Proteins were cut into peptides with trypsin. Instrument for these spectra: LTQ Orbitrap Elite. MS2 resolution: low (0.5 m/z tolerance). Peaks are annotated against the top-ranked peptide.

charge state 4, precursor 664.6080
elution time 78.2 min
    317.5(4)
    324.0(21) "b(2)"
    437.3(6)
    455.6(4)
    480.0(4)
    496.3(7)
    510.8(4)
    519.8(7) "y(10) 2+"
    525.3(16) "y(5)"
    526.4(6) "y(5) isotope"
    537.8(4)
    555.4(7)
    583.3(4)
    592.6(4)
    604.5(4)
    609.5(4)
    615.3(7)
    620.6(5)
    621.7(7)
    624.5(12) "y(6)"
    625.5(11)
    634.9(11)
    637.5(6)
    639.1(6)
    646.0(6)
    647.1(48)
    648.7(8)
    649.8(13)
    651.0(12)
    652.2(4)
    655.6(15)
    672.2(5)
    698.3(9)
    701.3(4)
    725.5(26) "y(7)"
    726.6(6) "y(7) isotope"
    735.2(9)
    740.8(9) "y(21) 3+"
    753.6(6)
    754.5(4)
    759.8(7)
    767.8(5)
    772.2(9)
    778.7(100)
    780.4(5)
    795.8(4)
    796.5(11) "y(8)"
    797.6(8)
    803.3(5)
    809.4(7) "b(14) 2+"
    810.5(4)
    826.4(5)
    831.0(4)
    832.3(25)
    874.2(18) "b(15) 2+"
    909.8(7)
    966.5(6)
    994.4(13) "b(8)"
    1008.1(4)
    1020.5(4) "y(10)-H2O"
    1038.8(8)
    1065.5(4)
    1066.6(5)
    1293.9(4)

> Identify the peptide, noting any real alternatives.
YC(+57.02)IQC(+57.02)GLVKPDALVEIATVAHIGK - almost certain